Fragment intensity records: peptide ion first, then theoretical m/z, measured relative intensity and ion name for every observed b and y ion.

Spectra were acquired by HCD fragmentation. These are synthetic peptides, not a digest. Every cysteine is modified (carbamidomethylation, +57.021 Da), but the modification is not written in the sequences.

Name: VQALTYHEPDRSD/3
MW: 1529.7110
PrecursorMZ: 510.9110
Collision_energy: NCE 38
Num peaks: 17
134.0448 58 y1
221.0768 5 y2
228.1343 28 b2
299.1714 6 b3
377.1779 24 y3
428.1832 41 y7++
492.2049 6 y4
509.7149 9 y8++
560.2387 15 y9++
589.2576 100 y5
616.7808 10 y10++
652.2993 16 y11++
718.3002 47 y6
855.3591 43 y7
1018.4225 16 y8
1119.4701 15 y9
1232.5542 4 y10

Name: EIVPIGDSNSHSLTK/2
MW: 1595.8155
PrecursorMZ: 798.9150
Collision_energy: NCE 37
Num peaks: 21
147.1128 9 y1
243.1339 100 b2
248.1605 18 y2
342.2024 5 b3
361.2445 6 y3
437.2249 2 y8++
439.2551 2 b4
448.2766 21 y4
494.7383 3 y9++
523.2491 7 y10++
579.7911 9 y11++
585.3355 24 y5
628.3175 26 y12++
672.3675 16 y6
786.4105 9 y7
873.4424 30 y8
988.4694 9 y9
1045.4908 93 y10
1158.5750 26 y11
1255.6277 56 y12
1354.6962 3 y13

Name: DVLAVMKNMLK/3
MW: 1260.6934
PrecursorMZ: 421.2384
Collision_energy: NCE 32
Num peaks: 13
147.1128 69 y1
215.1026 48 b2
260.1969 18 y2
382.7115 35 y6++
391.2374 16 y3
432.2457 38 y7++
467.7643 63 y8++
505.2803 32 y4
524.3063 49 y9++
633.3752 45 y5
764.4157 100 y6
863.4841 52 y7
934.5212 16 y8